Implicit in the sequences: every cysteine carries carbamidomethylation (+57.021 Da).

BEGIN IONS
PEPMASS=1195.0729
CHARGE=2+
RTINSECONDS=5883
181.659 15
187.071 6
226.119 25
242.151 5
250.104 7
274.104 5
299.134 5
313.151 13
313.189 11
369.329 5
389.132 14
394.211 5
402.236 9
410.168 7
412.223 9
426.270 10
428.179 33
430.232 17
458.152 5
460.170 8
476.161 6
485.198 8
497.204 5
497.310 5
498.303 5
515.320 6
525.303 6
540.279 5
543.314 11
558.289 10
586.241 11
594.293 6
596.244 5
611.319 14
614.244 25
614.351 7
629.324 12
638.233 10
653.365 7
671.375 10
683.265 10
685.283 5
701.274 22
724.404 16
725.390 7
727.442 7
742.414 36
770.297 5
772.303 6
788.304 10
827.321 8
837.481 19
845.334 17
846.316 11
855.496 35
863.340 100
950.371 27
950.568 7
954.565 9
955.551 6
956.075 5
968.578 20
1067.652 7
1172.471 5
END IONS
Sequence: ITGSALQALLVDQESPQSDGESSG
Match confidence: 90%
Formula: C98H161N27O42; Calculated monoisotopic mass: 2388.1292 Da; Precursor error: +0.8 ppm; Explained intensity: 70%; Bonds covered: 11 of 23; Protein match: Proteasome subunit alpha (prcA, P9WHU1); Location: 225-248; Protein's organism: Mycobacterium tuberculosis; Observed mass: 2388.131 Da
Identified fragments: 187.07: int GE, 226.12: int PQ, 242.15: int LQ, 250.10: y3, 274.10: int GES, 313.15: int SPQ, 313.19: int ALQ, 389.13: int SDGE, 402.24: a5, 412.22: b5-H2O, 426.27: int LQAL, 428.18: int PQSD, 430.23: b5, 460.17: int DQES, 485.20: int PQSDG, 515.32: a6, 525.30: b6-H2O, 543.31: b6, 614.24: int PQSDGE, 638.23: y7, 653.37: b7-H2O, 671.38: b7, 724.40: b8-H2O, 725.39: b8-NH3, 742.41: b8, 837.48: b9-H2O, 845.33: y9-H2O, 846.32: y9-NH3, 855.50: b9, 863.34: y9, 950.37: y10, 950.57: b10-H2O, 968.58: b10, 1067.65: b11

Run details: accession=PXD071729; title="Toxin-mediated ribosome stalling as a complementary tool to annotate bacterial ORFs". The sample was prepared from Mycobacterium tuberculosis H37Rv. Peptides were produced with trypsin as the protease. Spectra from Orbitrap Eclipse.